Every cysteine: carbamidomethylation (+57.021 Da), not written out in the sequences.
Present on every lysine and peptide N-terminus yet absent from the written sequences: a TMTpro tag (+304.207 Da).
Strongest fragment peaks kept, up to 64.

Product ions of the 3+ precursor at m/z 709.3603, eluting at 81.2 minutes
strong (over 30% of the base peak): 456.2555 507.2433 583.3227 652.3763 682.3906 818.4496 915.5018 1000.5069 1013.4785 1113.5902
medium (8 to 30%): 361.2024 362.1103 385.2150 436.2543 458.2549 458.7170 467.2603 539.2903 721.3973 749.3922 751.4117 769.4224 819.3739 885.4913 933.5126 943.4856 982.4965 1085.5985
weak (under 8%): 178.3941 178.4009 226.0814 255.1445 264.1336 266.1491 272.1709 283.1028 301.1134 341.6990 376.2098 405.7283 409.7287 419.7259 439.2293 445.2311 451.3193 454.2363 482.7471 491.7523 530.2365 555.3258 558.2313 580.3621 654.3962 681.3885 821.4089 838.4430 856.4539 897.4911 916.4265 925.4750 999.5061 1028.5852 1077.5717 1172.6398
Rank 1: MFVSSSGLPPS[Phospho]PVPSPR
Confidence: 0.99
Elemental formula: C86[13C]7H150N21[15N]2O29PS
Calculated monoisotopic mass: 2125.0604 Da
Precursor mass error: -0.6 ppm
Matched intensity: 82%
Cleavages seen: 14 of 16
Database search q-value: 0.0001
Labelled peaks:
255.1445 y2-NH3+
272.1709 y2+
361.2024 y7-H3PO4++
362.1103 PPS[Phospho] internal
409.7287 y8-H3PO4++
436.2543 b1+
439.2293 y4-NH3+
456.2555 y4+
458.2549 y9-H3PO4++
458.7170 y8++
507.2433 y9++
555.3258 y5+
558.2313 PPS[Phospho]PV internal
583.3227 b2+
652.3763 y6+
654.3962 a3+
682.3906 b3+
721.3973 y7-H3PO4+
751.4117 b4-H2O+
769.4224 b4+
818.4496 y8-H3PO4+
819.3739 y7+
838.4430 b5-H2O+
856.4539 b5+
915.5018 y9-H3PO4+
916.4265 y8+
925.4750 b6-H2O+
943.4856 b6+
982.4965 b7-H2O+
1000.5069 b7+
1013.4785 y9+
1028.5852 y10-H3PO4+
1085.5985 y11-H3PO4+
1113.5902 b8+
1172.6398 y12-H3PO4+

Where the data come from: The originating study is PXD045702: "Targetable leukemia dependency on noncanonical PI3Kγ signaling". Material from Homo sapiens was analysed. Urea lysis, reduction/alkylation, LysC/trypsin digestion, TMTpro-18plex labelling, Fe-NTA phosphopeptide enrichment (mini-phos), StageTip desalting; nanoLC on Accucore C18 column, Orbitrap Fusion Lumos with FAIMSpro, high-resolution MS2. Sample conditions: extract: phosphopeptide enrichment (Fe-NTA). Peptides were produced with trypsin as the protease. Instrument: Orbitrap Fusion Lumos (fragmentation by HCD).